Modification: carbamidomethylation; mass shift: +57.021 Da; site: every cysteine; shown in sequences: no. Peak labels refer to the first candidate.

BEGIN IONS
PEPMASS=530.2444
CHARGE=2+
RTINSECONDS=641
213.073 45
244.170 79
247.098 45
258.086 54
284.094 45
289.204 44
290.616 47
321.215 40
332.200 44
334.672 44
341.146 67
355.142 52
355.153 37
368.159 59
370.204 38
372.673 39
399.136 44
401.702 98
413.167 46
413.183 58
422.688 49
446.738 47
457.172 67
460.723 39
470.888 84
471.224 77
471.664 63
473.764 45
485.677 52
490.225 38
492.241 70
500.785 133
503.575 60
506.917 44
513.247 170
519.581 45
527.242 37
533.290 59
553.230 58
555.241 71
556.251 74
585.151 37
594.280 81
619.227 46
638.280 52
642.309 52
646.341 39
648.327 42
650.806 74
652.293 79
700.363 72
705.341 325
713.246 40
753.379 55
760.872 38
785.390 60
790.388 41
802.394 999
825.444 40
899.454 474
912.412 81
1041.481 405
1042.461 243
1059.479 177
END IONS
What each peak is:
b_2	258.086
int PGDA	341.146
b_3	355.142
y_8²⁺	401.702
y_5	533.290
int PGDADV	555.241
y_6	648.327
y_7	705.341
b_7	713.246
y_8	802.394
y_9	899.454
prec	1059.479
Rank 1: CPPGDADVTK
ID confidence: 99%
Lower-ranked matches: none close
Mods: only the fixed ones
Precursor error: +3.8 ppm
Explained intensity: 41%
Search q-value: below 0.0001
Protein: Energy-dependent translational throttle protein EttA (ettA, Q57C54)
Residues: 147-156
Observed mass: 1058.474 Da
Stretches of unproven order: A6-D7, V8-K10

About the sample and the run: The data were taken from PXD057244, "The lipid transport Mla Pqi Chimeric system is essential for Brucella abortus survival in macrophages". Organism: Brucella abortus. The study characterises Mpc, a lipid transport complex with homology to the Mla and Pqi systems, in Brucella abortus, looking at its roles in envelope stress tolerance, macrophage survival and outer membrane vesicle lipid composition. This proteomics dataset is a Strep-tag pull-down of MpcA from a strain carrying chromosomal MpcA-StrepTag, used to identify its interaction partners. Sample details: material: cell lysate; extract: Strep-tag affinity pull-down of MpcA (MagStrep XT beads). Digestion enzyme: trypsin. The data come from timsTOF Pro.